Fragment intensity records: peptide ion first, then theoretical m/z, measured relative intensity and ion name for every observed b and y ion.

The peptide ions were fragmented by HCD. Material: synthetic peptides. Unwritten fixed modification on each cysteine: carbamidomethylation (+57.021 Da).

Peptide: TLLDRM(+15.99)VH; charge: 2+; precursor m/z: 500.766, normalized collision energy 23
156.077 100 y1
215.139 57 b2
393.700 57 y6^2+
450.242 14 y7^2+
558.282 29 y4
673.309 29 y5
786.393 86 y6
845.455 86 b7

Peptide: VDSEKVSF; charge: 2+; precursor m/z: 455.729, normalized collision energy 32
166.086 60 y1
215.103 63 b2
253.118 28 y2
302.135 3 b3
431.177 4 b4
480.282 35 y4
559.272 100 b5
609.324 10 y5
658.341 10 b6
696.356 46 y6
745.373 7 b7
811.383 43 y7

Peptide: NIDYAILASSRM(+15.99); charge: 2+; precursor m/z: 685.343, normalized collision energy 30
166.053 6 y1
228.134 64 b2
322.154 4 y2
343.161 60 b3
409.186 11 y3
496.218 46 y4
506.225 16 b4
567.255 73 y5
577.262 33 b5
680.340 100 y6
690.346 17 b6
793.424 61 y7
803.430 4 b7
864.461 54 y8
874.467 3 b8
1027.524 29 y9
1142.551 69 y10
1204.632 3 b11

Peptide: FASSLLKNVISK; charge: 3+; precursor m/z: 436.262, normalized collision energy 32
147.113 34 y1
219.113 35 b2
234.145 100 y2
306.145 3 b3
344.721 5 y6^2+
347.229 25 y3
393.177 1 b4
401.263 11 y7^2+
446.297 10 y4
457.805 22 y8^2+
501.321 29 y9^2+
506.261 1 b5
544.837 69 y10^2+
560.340 35 y5
580.356 62 y11^2+
688.435 50 y6
801.519 37 y7
861.483 2 b8
914.603 8 y8
960.551 2 b9
1001.635 6 y9

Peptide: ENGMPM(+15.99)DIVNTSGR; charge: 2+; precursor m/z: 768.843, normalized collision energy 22
175.119 1 y1
244.093 2 b2
301.114 19 b3
319.172 5 y3
420.220 4 y4
432.155 16 b4
534.263 13 y5
553.269 100 y10^2+
618.789 6 y11^2+
633.331 13 y6
647.300 6 y12^2+
704.321 2 y13^2+
746.416 3 y7
861.442 5 y8
904.354 3 b8
1003.422 2 b9
1008.478 2 y9
1105.531 86 y10
1293.593 3 y12

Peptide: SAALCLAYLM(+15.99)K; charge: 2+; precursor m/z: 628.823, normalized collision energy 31
147.113 8 y1
159.076 54 b2
230.114 100 b3
294.148 24 y2
343.198 13 b4
407.232 20 y3
457.727 14 y7^2+
503.228 4 b5
514.269 6 y8^2+
570.296 32 y4
641.333 43 y5
687.349 1 b7
754.417 42 y6
914.447 90 y7
1027.531 23 y8
1098.569 16 y9

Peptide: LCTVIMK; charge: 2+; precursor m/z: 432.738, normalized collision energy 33
147.113 60 y1
274.122 24 b2
278.153 96 y2
375.170 8 b3
376.196 8 y6^2+
391.237 64 y3
474.238 36 b4
490.306 26 y4
591.353 82 y5
751.384 100 y6

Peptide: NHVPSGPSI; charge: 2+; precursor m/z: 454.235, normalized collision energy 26
132.102 34 y1
219.134 5 y2
252.109 26 b2
296.646 2 b6^2+
316.187 25 y3
345.172 15 b7^2+
351.178 84 b3
373.208 6 y4
388.688 13 b8^2+
448.230 2 b4
535.262 9 b5
557.293 9 y6
592.284 100 b6
656.361 3 y7
689.337 2 b7
776.369 41 b8

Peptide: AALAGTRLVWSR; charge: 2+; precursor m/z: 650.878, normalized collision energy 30
143.081 14 b2
175.119 100 y1
256.166 74 b3
262.151 21 y2
327.203 12 b4
448.230 35 y3
487.780 7 y8^2+
523.299 23 y9^2+
547.299 14 y4
579.841 10 y10^2+
660.383 32 y5
754.457 9 b8
853.525 51 b9
1039.605 33 b10
1126.637 54 b11

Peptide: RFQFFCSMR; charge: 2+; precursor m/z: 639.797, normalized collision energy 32
175.119 100 y1
579.304 17 b4
726.372 33 b5
847.359 17 y6
886.403 17 b6
973.435 33 b7
975.418 33 y7
1104.475 33 b8
1122.486 67 y8

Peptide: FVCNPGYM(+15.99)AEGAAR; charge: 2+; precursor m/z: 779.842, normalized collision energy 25
175.119 4 y1
246.156 5 y2
247.144 14 b2
317.193 2 y3
374.215 11 y4
407.175 26 b3
503.257 5 y5
519.737 44 y10^2+
521.218 19 b4
574.294 11 y6
576.759 7 y11^2+
618.270 2 b5
656.774 49 y12^2+
675.292 2 b6
706.308 3 y13^2+
721.330 17 y7
838.355 2 b7
884.393 8 y8
941.415 12 y9
985.391 2 b8
1038.467 100 y10
1056.428 1 b9
1152.510 25 y11
1185.470 2 b10
1312.541 12 y12
1313.529 6 b12

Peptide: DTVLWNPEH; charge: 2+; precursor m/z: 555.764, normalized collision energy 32
156.077 49 y1
217.082 31 b2
285.119 6 y2
316.150 29 b3
341.651 1 y5^2+
382.172 100 y3
398.193 3 y6^2+
429.234 7 b4
496.215 34 y4
498.251 1 y8^2+
615.314 2 b5
682.294 49 y5
795.378 40 y6
894.447 9 y7

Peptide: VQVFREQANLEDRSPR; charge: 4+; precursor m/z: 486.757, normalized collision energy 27
228.134 10 b2
258.156 3 y4^2+
315.670 3 y5^2+
490.918 2 y12^3+
529.273 1 y9^2+
539.941 17 y13^3+
572.964 100 y14^3+
615.650 43 y15^3+